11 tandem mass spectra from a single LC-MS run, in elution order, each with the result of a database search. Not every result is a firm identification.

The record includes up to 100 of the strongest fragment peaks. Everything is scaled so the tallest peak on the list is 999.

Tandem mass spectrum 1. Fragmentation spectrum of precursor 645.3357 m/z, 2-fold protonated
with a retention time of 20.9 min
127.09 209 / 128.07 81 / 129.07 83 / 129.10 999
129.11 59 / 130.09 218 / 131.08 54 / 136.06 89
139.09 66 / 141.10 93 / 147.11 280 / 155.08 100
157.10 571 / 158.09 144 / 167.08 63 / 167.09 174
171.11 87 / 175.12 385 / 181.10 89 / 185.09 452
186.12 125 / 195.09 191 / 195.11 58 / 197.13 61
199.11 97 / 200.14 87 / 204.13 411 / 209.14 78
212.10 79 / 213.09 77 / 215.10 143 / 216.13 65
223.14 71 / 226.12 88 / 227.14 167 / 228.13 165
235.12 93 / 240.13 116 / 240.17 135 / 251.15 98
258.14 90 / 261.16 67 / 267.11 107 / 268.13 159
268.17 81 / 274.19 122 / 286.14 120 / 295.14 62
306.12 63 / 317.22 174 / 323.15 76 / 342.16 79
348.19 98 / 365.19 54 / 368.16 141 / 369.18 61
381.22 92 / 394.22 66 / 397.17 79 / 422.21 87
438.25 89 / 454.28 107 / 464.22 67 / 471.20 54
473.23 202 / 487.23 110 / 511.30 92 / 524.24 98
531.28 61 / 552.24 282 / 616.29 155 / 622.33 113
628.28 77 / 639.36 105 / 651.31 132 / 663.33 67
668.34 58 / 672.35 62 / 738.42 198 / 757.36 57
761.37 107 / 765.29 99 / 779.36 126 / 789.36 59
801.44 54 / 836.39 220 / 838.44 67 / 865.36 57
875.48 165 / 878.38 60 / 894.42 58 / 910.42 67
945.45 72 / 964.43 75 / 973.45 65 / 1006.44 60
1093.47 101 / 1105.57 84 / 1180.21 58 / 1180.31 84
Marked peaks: 147.11: y1 | 204.13: y2 | 317.22: y3 | 454.28: y4 | 511.30: y5 | 639.36: y6 | 738.42: y7 | 875.48: y8 | 438.25: y8++ | 1105.57: y10 | 185.09: b2 | 286.14: b3 | 552.24: b5 | 651.31: b6 | 779.36: b7 | 836.39: b8 | 973.45: b9 | 487.23: b9++ | 129.10: y1-H2O | 130.09: y1-NH3 | 186.12: y2-H2O | 622.33: y6-NH3 | 167.08: b2-H2O | 268.13: b3-H2O | 397.17: b4-H2O | 157.10: a2 | 258.14: a3 | 524.24: a5 | 945.45: a9 | 323.15: int(QGH) | 365.19: int(HVQ) | 368.16: int(TEH) | 422.21: int(HVQG)
Proposed peptide: (+26)-SATEHVQGHLGK
How sure: good, 85%
Not ruled out: n/a
Monoisotopic mass: 1288.6524 Da | Taxon: Homo sapiens | Neutral mass: 1288.657 Da | Order taken from the database: S1-A2

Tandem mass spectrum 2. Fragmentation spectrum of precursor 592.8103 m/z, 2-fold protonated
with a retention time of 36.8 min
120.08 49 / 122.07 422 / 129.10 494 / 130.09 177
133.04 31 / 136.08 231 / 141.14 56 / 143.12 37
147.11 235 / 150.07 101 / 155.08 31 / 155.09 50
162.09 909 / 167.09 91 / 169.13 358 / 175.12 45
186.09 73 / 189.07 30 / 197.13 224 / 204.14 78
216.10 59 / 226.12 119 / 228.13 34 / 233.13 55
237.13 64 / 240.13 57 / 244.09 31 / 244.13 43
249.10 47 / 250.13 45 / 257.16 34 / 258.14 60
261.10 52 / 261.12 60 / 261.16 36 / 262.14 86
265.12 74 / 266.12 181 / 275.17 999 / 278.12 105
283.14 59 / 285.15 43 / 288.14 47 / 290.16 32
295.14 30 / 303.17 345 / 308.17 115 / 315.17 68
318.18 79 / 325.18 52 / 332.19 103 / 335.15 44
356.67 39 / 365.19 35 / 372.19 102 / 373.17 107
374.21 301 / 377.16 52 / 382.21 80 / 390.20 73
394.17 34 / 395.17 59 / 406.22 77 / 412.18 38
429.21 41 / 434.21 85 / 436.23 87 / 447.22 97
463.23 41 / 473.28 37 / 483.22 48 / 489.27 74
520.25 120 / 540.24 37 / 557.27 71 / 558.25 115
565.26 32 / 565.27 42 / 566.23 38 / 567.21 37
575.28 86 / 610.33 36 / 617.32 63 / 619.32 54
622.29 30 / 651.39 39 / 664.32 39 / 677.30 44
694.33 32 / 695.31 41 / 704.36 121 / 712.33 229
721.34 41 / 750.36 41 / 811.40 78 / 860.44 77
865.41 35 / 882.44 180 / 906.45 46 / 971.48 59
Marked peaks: 147.11: y1 | 261.16: y2 | 318.18: y3 | 447.22: y4 | 575.28: y5 | 712.33: y6 | 356.67: y6++ | 811.40: y7 | 882.44: y8 | 303.17: b2 | 374.21: b3 | 473.28: b4 | 610.33: b5 | 129.10: y1-H2O | 130.09: y1-NH3 | 244.13: y2-NH3 | 429.21: y4-H2O | 557.27: y5-H2O | 558.25: y5-NH3 | 694.33: y6-H2O | 695.31: y6-NH3 | 865.41: y8-NH3 | 906.45: b8-H2O | 275.17: a2 | 308.17: int(AVH) | 365.19: int(VHQ) | 377.16: int(HQE-H2O) | 395.17: int(HQE) | 436.23: int(AVHQ) | 136.08: immonium Y
Proposed peptide: (+26)-LYAVHQEGNK
How sure: good, 90%
Not ruled out: n/a
Monoisotopic mass: 1183.5986 Da | Taxon: Homo sapiens | Neutral mass: 1183.606 Da | Order taken from the database: L1-Y2

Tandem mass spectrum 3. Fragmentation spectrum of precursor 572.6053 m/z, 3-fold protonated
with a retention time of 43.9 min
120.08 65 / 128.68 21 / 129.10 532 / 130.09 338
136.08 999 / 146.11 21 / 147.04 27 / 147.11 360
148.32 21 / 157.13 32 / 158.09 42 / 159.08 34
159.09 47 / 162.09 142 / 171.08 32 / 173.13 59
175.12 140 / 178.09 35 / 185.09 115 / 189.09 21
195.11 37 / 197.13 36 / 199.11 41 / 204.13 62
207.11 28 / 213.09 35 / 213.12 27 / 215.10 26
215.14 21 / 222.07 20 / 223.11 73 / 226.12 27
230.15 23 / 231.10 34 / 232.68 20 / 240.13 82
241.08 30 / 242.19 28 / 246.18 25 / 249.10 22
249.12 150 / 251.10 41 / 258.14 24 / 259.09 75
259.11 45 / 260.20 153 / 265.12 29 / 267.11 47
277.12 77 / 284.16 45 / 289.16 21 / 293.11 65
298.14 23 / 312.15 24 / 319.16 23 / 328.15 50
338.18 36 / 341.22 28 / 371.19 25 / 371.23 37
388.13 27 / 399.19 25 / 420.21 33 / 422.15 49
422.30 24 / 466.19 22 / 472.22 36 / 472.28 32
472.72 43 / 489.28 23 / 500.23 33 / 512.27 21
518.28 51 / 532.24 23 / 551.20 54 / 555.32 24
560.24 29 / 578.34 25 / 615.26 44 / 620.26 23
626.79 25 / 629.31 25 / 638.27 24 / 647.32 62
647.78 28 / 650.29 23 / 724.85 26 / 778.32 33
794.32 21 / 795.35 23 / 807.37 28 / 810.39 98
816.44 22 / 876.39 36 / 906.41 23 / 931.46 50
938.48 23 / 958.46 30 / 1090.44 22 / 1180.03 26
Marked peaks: 147.11: y1 | 260.20: y2 | 518.28: y4 | 647.32: y5 | 810.39: y6 | 938.48: y7 | 277.12: b2 | 778.32: b6 | 906.41: b7 | 129.10: y1-H2O | 130.09: y1-NH3 | 242.19: y2-H2O | 371.23: y3-H2O | 629.31: y5-H2O | 259.11: b2-H2O | 162.09: a1 | 249.12: a2 | 230.15: int(EK-CO) | 231.10: int(EE-CO) | 240.13: int(EK-H2O) | 241.08: int(EE-H2O) | 258.14: int(EK) | 259.09: int(EE) | 265.12: int(YE-CO) | 293.11: int(YE) | 388.13: int(EEE) | 422.15: int(YEE) | 551.20: int(YEEE) | 136.08: immonium Y
Proposed peptide: (+26)-YSEKEDKYEEEIK
How sure: good, 85%
Not ruled out: n/a
Monoisotopic mass: 1714.7938 Da | Taxon: Homo sapiens | Neutral mass: 1714.794 Da | Order taken from the database: Y1-S2, E3-D6

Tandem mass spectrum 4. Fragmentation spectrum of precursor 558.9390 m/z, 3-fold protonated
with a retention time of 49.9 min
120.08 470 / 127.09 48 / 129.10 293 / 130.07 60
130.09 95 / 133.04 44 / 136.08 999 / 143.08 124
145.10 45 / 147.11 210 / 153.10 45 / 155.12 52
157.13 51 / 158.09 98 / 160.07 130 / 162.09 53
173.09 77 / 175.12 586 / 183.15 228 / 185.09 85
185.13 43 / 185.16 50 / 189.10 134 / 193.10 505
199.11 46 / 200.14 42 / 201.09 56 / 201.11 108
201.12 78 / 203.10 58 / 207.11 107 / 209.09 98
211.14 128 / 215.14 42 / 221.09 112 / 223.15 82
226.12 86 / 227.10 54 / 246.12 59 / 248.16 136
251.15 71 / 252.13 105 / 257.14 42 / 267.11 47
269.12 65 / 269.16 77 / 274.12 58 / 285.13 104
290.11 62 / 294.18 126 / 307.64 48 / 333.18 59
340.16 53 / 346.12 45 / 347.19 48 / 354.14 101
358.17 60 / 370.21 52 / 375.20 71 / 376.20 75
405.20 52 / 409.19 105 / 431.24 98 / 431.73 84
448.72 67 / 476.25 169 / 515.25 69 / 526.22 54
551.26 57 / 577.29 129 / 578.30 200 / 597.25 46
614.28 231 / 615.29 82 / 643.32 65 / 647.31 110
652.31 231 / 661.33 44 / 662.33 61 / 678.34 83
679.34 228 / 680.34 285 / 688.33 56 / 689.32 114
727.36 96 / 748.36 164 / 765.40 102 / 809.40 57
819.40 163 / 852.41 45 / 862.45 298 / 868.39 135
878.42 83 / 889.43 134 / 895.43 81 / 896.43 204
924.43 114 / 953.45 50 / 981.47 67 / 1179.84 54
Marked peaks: 147.11: y1 | 294.18: y2 | 431.24: y3 | 647.31: y5 | 748.36: y6 | 819.40: y7 | 269.16: b2 | 370.21: b3 | 614.28: b5 | 307.64: b5++ | 727.36: b6 | 129.10: y1-H2O | 130.09: y1-NH3 | 251.15: b2-H2O | 252.13: b2-NH3 | 597.25: b5-NH3 | 120.08: immonium F
Proposed peptide: (+26)-NKTEDLEATSEHFK
How sure: good, 85%
Not ruled out: n/a
Monoisotopic mass: 1673.7897 Da | Taxon: Homo sapiens | Neutral mass: 1673.795 Da | Order taken from the database: N1-K2, E4-D5, S10-E11

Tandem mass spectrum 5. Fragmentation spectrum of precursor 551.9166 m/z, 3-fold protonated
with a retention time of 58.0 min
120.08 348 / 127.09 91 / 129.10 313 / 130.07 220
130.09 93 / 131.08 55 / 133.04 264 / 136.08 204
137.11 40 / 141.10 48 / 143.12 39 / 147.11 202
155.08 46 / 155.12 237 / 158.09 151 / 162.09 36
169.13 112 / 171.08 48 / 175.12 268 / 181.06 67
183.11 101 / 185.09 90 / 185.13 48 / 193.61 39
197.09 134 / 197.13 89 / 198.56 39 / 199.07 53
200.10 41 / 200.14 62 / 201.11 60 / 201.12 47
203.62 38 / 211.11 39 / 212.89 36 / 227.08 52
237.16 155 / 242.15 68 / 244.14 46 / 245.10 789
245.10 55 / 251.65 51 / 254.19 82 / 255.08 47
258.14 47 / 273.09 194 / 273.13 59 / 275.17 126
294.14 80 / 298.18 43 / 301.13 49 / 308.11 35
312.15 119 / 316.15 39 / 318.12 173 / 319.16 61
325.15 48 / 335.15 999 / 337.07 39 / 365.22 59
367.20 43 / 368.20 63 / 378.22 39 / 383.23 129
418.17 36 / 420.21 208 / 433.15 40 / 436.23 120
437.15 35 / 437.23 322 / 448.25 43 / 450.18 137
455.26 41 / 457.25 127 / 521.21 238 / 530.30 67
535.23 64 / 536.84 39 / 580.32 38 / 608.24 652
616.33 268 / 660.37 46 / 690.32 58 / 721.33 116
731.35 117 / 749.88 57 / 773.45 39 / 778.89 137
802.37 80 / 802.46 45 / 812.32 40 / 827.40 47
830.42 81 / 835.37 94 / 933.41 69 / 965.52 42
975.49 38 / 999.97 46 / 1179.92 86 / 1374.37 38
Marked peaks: 175.12: y1 | 335.15: y2 | 450.18: y3 | 521.21: y4 | 608.24: y5 | 721.33: y6 | 835.37: y7 | 254.19: b2 | 383.23: b3 | 530.30: b4 | 690.32: b5 | 933.41: b7 | 158.09: y1-NH3 | 318.12: y2-NH3 | 433.15: y3-NH3 | 237.16: b2-NH3 | 365.22: b3-H2O | 183.11: b3-H2O++ | 437.15: int(EFC(cam)) | 120.08: immonium F | 133.04: immonium C(cam)
Proposed peptide: (+26)-VKEFC(cam)ENLSADC(cam)R
How sure: good, 85%
Not ruled out: n/a
Monoisotopic mass: 1652.7287 Da | Taxon: Homo sapiens | Neutral mass: 1652.728 Da | Order taken from the database: V1-K2

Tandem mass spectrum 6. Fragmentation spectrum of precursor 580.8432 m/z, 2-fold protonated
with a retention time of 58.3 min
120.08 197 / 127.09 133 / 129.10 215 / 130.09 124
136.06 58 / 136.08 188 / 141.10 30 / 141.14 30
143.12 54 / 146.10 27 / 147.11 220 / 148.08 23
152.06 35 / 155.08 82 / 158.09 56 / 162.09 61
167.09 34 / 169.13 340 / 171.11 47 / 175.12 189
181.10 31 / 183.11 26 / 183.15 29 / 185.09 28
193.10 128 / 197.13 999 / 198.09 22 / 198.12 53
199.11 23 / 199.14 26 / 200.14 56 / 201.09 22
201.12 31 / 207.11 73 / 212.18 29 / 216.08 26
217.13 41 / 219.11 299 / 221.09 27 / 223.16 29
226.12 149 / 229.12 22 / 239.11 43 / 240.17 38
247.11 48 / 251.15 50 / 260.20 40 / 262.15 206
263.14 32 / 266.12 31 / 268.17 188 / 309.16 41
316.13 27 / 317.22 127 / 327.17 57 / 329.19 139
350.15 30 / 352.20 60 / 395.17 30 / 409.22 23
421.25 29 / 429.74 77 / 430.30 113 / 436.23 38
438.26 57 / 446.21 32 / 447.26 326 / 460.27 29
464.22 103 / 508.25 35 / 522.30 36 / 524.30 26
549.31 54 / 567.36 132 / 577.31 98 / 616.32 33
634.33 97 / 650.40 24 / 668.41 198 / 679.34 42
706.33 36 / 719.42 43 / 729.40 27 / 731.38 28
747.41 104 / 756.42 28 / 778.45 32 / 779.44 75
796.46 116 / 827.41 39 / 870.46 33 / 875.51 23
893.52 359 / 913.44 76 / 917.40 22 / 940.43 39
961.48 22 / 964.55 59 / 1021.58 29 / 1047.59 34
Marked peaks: 147.11: y1 | 260.20: y2 | 317.22: y3 | 430.30: y4 | 567.36: y5 | 668.41: y6 | 796.46: y7 | 893.52: y8 | 447.26: y8++ | 964.55: y9 | 1021.58: y10 | 197.13: b2 | 268.17: b3 | 731.38: b7 | 129.10: y1-H2O | 130.09: y1-NH3 | 650.40: y6-H2O | 778.45: y7-H2O | 779.44: y7-NH3 | 875.51: y8-H2O | 438.26: y8-H2O++ | 169.13: a2 | 240.17: a3 | 143.12: int(LG-CO) | 171.11: int(LG) | 198.12: int(PQ-CO) | 223.16: int(HL-CO) | 226.12: int(PQ) | 239.11: int(TH) | 251.15: int(HL) | 309.16: int(PQT-H2O) | 327.17: int(PQT) | 352.20: int(THL) | 409.22: int(THLG) | 421.25: int(HLGL) | 464.22: int(PQTH) | 577.31: int(PQTHL) | 634.33: int(PQTHLG)
Proposed peptide: (+26)-LGAPQTHLGLK
How sure: fair, 80%
Not ruled out: n/a
Neutral mass: 1159.672 Da

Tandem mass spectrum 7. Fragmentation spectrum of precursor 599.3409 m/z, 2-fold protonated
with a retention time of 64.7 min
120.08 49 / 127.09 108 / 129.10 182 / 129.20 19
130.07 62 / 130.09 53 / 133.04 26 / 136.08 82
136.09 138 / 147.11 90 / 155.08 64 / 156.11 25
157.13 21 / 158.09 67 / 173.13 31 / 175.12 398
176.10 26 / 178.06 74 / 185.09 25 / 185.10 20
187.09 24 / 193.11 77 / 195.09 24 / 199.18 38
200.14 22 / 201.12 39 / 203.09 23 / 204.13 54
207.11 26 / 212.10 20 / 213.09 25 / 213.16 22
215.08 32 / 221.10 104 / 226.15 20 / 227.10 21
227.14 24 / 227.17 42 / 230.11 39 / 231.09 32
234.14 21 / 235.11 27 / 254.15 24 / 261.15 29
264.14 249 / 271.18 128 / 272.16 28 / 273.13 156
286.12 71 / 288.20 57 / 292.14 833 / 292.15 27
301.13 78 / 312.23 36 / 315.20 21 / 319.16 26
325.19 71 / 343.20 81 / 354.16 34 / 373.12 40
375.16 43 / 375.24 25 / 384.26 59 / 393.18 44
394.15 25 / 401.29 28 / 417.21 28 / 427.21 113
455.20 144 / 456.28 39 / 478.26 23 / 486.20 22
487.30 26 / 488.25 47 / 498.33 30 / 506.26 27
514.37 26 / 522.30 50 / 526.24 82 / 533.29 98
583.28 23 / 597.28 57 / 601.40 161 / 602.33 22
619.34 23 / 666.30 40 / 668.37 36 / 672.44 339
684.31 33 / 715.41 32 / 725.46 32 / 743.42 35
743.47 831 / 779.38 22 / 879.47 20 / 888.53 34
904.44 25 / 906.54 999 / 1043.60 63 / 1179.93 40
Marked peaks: 175.12: y1 | 288.20: y2 | 401.29: y3 | 514.37: y4 | 601.40: y5 | 672.44: y6 | 743.47: y7 | 906.54: y8 | 1043.60: y9 | 522.30: y9++ | 155.08: b2 | 292.14: b3 | 455.20: b4 | 526.24: b5 | 597.28: b6 | 684.31: b7 | 158.09: y1-NH3 | 271.18: y2-NH3 | 384.26: y3-NH3 | 725.46: y7-H2O | 888.53: y8-H2O | 666.30: b7-H2O | 779.38: b8-H2O | 127.09: a2 | 264.14: a3 | 427.21: a4 | 173.13: int(SI-CO) | 195.09: int(GH) | 199.18: int(II-CO) | 201.12: int(SI) | 207.11: int(YA-CO) | 212.10: int(AAS-H2O) | 227.17: int(II) | 230.11: int(AAS) | 235.11: int(YA) | 254.15: int(ASI-H2O) | 272.16: int(ASI) | 273.13: int(HY-CO) | 301.13: int(HY) | 343.20: int(AASI) | 393.18: int(YAAS) | 136.08: immonium Y
Proposed peptide: (+26)-AGHYAASIIIR
How sure: good, 90%
Not ruled out: n/a
Monoisotopic mass: 1196.6666 Da | Taxon: Homo sapiens | Neutral mass: 1196.667 Da | Order taken from the database: A1-G2

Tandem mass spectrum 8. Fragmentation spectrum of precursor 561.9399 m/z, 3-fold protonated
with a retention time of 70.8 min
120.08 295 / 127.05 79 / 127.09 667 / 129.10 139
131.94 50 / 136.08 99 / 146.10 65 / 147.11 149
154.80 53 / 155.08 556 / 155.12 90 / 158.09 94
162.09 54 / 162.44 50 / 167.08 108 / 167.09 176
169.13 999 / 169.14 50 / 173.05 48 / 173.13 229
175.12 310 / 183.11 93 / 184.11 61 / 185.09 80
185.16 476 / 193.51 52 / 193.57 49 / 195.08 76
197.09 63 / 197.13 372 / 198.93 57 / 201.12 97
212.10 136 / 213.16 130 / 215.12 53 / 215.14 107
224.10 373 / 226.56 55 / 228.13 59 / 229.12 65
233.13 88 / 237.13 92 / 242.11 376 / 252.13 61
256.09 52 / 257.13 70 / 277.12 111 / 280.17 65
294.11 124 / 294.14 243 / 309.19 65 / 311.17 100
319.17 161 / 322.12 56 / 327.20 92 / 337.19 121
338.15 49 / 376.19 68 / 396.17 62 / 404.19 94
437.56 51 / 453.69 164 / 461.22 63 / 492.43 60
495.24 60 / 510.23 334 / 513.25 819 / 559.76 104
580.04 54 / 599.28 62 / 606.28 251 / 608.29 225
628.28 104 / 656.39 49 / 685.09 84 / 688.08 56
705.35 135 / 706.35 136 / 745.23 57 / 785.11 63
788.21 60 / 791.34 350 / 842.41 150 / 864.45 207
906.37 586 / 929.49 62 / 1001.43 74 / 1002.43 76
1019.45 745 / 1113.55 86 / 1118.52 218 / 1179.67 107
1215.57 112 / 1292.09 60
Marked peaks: 175.12: y1 | 319.17: y3 | 513.25: y4 | 257.13: y4++ | 628.28: y5 | 791.34: y6 | 396.17: y6++ | 906.37: y7 | 453.69: y7++ | 1019.45: y8 | 510.23: y8++ | 1118.52: y9 | 559.76: y9++ | 1215.57: y10 | 608.29: y10++ | 155.08: b2 | 242.11: b3 | 158.09: y1-NH3 | 495.24: y4-H2O | 1001.43: y8-H2O | 1002.43: y8-NH3 | 599.28: y10-H2O++ | 224.10: b3-H2O | 337.19: b4-H2O | 127.09: a2 | 842.41: prec++ | 167.08: int(PS-H2O) | 169.13: int(PV-CO) | 173.13: int(SL-CO) | 183.11: int(SL-H2O) | 184.11: int(NP-CO) | 185.09: int(PS) | 185.16: int(VL-CO) | 197.13: int(PV) | 201.12: int(SL) | 212.10: int(NP) | 213.16: int(VL) | 228.13: int(LN) | 229.12: int(LD) | 311.17: int(NPV) | 136.08: immonium Y
Proposed peptide: GPSLNPVLDYDH(cam)GSR
How sure: fair, 70%
Not ruled out: n/a
Neutral mass: 1682.798 Da

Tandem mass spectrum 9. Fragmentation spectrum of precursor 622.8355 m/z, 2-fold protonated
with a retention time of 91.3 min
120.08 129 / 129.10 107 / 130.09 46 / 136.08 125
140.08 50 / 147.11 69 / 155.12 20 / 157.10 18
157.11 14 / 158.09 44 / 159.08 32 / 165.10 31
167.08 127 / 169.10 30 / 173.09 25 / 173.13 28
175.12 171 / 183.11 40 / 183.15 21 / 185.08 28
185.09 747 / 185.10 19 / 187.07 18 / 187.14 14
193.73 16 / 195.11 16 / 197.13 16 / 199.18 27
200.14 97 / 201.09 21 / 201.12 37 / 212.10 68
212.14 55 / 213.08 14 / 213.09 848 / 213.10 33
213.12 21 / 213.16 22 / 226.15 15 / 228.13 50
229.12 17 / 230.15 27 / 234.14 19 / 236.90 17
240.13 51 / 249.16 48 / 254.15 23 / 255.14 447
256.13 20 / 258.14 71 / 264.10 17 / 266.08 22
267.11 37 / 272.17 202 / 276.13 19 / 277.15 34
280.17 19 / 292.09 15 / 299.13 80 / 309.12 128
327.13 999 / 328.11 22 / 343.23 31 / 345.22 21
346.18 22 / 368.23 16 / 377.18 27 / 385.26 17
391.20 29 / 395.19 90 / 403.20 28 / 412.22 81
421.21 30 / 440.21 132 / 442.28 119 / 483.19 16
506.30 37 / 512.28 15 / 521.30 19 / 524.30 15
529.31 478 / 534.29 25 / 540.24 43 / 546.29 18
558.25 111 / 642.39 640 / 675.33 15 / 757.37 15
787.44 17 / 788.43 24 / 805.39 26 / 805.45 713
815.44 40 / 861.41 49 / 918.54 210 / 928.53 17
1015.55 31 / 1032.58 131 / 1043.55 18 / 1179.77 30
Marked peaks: 175.12: y1 | 272.17: y2 | 385.26: y3 | 442.28: y4 | 529.31: y5 | 642.39: y6 | 805.45: y7 | 918.54: y8 | 1032.58: y9 | 213.09: b2 | 327.13: b3 | 440.21: b4 | 157.11: y1-H2O | 158.09: y1-NH3 | 255.14: y2-NH3 | 368.23: y3-NH3 | 512.28: y5-NH3 | 787.44: y7-H2O | 788.43: y7-NH3 | 1015.55: y9-NH3 | 309.12: b3-H2O | 185.09: a2 | 299.13: a3 | 412.22: a4 | 173.13: int(IS-CO) | 183.11: int(IS-H2O) | 200.14: int(NL-CO) | 201.12: int(IS) | 228.13: int(NL) | 240.13: int(ISG-H2O) | 249.16: int(LY-CO) | 258.14: int(ISG) | 277.15: int(LY) | 391.20: int(NLY) | 421.21: int(YISG) | 136.08: immonium Y
Proposed peptide: (+26)-DANLYISGLPR
How sure: good, 85%
Not ruled out: n/a
Monoisotopic mass: 1243.6561 Da | Taxon: Homo sapiens | Neutral mass: 1243.656 Da | Order taken from the database: D1-A2

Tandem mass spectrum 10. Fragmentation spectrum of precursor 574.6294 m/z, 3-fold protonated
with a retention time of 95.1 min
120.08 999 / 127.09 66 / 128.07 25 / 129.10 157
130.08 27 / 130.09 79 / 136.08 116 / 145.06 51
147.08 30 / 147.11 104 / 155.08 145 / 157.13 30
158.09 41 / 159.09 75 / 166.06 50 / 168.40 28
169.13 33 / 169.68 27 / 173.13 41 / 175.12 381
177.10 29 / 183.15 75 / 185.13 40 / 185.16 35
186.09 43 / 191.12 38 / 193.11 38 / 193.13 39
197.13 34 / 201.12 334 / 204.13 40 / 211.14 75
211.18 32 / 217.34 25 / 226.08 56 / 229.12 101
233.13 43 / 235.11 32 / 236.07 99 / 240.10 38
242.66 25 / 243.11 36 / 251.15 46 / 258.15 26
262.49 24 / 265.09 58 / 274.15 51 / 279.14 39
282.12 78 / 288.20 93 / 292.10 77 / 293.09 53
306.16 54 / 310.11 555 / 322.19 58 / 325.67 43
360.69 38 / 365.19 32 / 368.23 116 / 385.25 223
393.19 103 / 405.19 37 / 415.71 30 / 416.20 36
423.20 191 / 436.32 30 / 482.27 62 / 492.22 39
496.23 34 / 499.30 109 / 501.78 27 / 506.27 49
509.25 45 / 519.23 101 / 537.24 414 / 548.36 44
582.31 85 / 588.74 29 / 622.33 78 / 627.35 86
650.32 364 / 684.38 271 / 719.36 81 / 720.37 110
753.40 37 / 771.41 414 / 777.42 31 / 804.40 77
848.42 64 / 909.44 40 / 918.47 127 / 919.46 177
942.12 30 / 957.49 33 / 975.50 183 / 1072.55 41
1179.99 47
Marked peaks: 175.12: y1 | 288.20: y2 | 385.25: y3 | 193.13: y3++ | 499.30: y4 | 627.35: y5 | 684.38: y6 | 771.41: y7 | 918.47: y8 | 975.50: y9 | 1072.55: y10 | 310.11: b2 | 423.20: b3 | 537.24: b4 | 650.32: b5 | 325.67: b5++ | 804.40: b7 | 158.09: y1-NH3 | 368.23: y3-NH3 | 482.27: y4-NH3 | 753.40: y7-H2O | 957.49: y9-H2O | 292.10: b2-H2O | 405.19: b3-H2O | 519.23: b4-H2O | 145.06: a1 | 282.12: a2 | 509.25: a4 | 622.33: a5 | 127.09: int(PG-CO) | 155.08: int(PG) | 183.15: int(LP-CO) | 186.09: int(GQ) | 211.14: int(LP) | 235.11: int(FS) | 243.11: int(QN) | 251.15: int(HI) | 365.19: int(HIN) | 120.08: immonium F
Proposed peptide: (cam)-DHINLPGFSGQNPLR
How sure: tentative, 55%
Not ruled out: DH(cam)INLPGFSGQNPLR [speculative, 15%]
The peaks do not settle the modification site.
Neutral mass: 1720.866 Da

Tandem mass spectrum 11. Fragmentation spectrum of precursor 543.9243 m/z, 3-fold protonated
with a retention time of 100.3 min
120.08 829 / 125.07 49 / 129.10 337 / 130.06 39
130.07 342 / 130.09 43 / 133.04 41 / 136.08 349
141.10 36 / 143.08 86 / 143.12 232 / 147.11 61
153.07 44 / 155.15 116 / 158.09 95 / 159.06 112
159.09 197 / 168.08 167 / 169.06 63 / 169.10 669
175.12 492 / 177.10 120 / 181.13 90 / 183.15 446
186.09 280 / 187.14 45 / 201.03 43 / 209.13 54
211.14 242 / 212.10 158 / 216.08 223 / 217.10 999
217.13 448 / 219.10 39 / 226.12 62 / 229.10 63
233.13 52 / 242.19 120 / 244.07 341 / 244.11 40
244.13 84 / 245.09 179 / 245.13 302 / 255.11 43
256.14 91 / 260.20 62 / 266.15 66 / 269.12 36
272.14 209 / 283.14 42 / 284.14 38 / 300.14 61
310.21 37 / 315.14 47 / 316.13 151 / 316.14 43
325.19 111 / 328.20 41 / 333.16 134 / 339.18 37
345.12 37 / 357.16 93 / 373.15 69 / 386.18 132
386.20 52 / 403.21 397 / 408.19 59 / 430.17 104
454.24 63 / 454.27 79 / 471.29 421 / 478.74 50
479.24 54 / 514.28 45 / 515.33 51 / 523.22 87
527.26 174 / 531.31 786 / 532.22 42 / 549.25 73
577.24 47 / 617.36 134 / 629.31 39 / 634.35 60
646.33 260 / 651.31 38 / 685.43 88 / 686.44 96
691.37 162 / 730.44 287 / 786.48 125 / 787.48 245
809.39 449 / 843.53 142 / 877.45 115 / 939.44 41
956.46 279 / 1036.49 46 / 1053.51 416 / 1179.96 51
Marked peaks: 175.12: y1 | 403.21: y3 | 531.31: y4 | 646.33: y5 | 809.39: y6 | 956.46: y7 | 478.74: y7++ | 1053.51: y8 | 527.26: y8++ | 629.31: y10++ | 245.09: b2 | 373.15: b3 | 430.17: b4 | 577.24: b5 | 158.09: y1-NH3 | 386.18: y3-NH3 | 514.28: y4-NH3 | 939.44: y7-NH3 | 1036.49: y8-NH3 | 217.10: a2 | 549.25: a5 | 333.16: int(QGF) | 408.19: int(PFY) | 523.22: int(PFYD) | 651.31: int(PFYDK) | 120.08: immonium F | 136.08: immonium Y | 479.24: y7++ iso1
Proposed peptide: (+26)-SMQGFPFYDKPMR
How sure: good, 85%
Not ruled out: n/a
Monoisotopic mass: 1628.7480 Da | Taxon: Homo sapiens | Neutral mass: 1628.751 Da | Order taken from the database: S1-M2, P11-M12

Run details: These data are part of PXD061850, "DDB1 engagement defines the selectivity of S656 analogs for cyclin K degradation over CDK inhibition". Source species: Homo sapiens. Sample details: strain: OCI-AML5; material: cells. Digestion enzyme: trypsin. The spectra come from Q Exactive HF, and fragmentation was by HCD.